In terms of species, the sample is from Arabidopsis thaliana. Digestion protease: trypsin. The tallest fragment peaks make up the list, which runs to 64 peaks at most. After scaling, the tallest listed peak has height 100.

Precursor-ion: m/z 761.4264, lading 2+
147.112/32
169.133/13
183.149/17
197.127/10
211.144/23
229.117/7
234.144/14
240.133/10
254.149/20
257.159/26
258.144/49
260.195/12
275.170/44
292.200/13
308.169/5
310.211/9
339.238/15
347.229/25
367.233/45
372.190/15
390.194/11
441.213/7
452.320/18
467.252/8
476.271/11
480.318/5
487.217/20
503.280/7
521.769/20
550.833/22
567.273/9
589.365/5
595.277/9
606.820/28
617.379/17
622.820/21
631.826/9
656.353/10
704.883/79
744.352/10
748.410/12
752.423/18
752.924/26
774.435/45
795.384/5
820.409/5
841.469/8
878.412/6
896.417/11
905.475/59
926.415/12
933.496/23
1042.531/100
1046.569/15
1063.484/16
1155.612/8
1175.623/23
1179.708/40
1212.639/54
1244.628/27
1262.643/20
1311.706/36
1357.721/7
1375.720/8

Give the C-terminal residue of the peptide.
Lysine, K.

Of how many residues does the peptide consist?
Residues: 14.

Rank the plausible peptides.
* LPVGIHMGQIESIK | 99%

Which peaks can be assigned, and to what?
147.112 -> y(1)+ | 260.195 -> y(2)+ | 347.229 -> y(3)+ | 476.271 -> y(4)+ | 774.435 -> y(7)+ | 905.475 -> y(8)+ | 1042.531 -> y(9)+ | 521.769 -> y(9)++ | 1155.612 -> y(10)+ | 1212.639 -> y(11)+ | 606.820 -> y(11)++ | 1311.706 -> y(12)+ | 656.353 -> y(12)++ | 704.883 -> y(13)++ | 211.144 -> b(2)+ | 310.211 -> b(3)+ | 367.233 -> b(4)+ | 480.318 -> b(5)+ | 617.379 -> b(6)+ | 748.410 -> b(7)+ | 933.496 -> b(9)+ | 467.252 -> b(9)++ | 1046.569 -> b(10)+ | 1175.623 -> b(11)+ | 1262.643 -> b(12)+ | 631.826 -> b(12)++ | 1375.720 -> b(13)+ | 292.200 -> b(3)-H2O+ | 1244.628 -> b(12)-H2O+ | 622.820 -> b(12)-H2O++ | 1357.721 -> b(13)-H2O+ | 183.149 -> a(2)+ | 339.238 -> a(4)+ | 452.320 -> a(5)+ | 752.423 -> precursor-H2O++ | 169.133 -> internal PV-CO | 197.127 -> internal PV | 254.149 -> internal PVG | 308.169 -> internal GIH | 752.924 -> precursor-H2O++ 13C

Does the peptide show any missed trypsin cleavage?
Count: 0.